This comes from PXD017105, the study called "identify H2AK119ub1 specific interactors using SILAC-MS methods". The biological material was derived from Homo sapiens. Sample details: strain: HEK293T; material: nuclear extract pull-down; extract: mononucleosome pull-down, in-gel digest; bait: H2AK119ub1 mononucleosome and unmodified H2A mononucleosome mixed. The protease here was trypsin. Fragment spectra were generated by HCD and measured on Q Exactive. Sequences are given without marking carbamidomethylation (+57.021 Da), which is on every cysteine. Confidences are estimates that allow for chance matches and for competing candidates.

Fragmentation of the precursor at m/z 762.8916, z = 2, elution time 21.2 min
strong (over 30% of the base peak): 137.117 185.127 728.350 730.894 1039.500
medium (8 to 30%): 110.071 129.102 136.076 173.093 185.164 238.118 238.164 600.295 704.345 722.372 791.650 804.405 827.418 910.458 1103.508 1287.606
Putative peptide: K(+8)TALEM(ox)VQAAGTDR(+10)
Assignment confidence: 0.90
Chemical formula: C49[13C]12H107N13[15N]6O23S | Precursor mass error: -3.0 ppm | Source protein: DNA-directed RNA polymerases I and III subunit RPAC2 (POLR1D, P0DPB6) | Neutral mass: 1523.769 Da | Residues whose order the peaks leave open: K1-T2, A3-L4, E5-M6, A9-D13
Peak annotations: 730.89 parent-CH4SO++; 185.13 y(1); 728.35 y(7); 1039.50 y(10)-CH4SO; 827.42 y(8); 910.46 y(9)-CH4SO; 600.30 y(6); 1103.51 y(10); 1287.61 y(12); 238.16 b(2)